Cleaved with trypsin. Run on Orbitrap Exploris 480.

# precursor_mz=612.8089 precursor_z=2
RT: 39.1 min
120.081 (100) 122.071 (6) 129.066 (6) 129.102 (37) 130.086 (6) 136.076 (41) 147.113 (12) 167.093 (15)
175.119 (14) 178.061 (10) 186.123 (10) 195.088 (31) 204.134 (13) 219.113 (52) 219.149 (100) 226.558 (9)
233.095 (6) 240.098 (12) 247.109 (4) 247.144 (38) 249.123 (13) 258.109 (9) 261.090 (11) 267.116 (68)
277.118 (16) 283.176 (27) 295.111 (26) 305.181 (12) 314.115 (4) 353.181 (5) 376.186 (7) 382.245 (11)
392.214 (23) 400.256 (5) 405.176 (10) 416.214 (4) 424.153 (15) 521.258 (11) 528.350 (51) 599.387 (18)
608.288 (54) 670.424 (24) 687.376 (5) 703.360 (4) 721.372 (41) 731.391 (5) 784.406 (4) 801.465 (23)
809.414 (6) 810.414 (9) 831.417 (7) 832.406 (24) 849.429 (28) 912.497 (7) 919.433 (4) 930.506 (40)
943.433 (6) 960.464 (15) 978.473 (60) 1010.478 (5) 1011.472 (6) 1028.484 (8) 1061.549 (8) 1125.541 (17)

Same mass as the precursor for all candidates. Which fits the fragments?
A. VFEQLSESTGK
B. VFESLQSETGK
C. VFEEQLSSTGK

The answer is A. Matched fragment ions of the b and y series: 12 for A, 9 for B and 9 for C.

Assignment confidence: 99%
Fragment ions: 120.08 is imm. F, 129.10 is y1-H2O, 130.09 is y1-NH3, 147.11 is y1, 186.12 is y2-H2O, 204.13 is y2, 219.15 is a2, 240.10 is internal-EQ-H2O, 247.14 is b2, 249.12 is internal-FE-CO, 258.11 is internal-EQ, 277.12 is internal-FE, 305.18 is y3, 376.19 is b3, 392.21 is y4, 405.18 is internal-FEQ, 416.21 is y8-H2O++, 521.26 is y5, 608.29 is y6, 703.36 is y7-H2O, 721.37 is y7, 831.42 is y8-H2O, 832.41 is y8-NH3, 849.43 is y8, 960.46 is y9-H2O, 978.47 is y9, 1125.54 is y10